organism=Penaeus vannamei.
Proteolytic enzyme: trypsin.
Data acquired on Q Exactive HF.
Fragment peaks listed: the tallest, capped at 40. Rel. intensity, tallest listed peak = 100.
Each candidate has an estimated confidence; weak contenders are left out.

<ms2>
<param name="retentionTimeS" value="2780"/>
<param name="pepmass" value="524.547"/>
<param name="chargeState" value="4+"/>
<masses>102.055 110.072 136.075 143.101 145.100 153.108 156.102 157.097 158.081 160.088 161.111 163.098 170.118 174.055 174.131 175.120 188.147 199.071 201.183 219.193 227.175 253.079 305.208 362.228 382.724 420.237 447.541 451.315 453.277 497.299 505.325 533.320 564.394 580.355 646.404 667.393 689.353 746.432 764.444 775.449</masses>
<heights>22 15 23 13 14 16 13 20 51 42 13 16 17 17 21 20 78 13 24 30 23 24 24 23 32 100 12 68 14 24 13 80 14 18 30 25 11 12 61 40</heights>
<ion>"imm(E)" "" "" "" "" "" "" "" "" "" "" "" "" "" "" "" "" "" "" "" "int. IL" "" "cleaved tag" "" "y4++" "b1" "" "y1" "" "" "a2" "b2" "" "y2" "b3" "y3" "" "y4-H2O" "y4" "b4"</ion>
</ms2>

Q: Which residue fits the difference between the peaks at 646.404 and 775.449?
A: A residue mass of 129.043, that of glutamate (E), matches the observed gap of 129.045.

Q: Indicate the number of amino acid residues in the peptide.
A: 13 amino acid residues.

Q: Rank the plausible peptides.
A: [iTRAQ8plex]-DILELDTNLPSEK[iTRAQ8plex]
Confidence: 0.99
Close rivals: n/a

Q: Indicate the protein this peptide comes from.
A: Reticulon-like protein (C7M84_004847, A0A3R7M9D9), residues 45 to 57.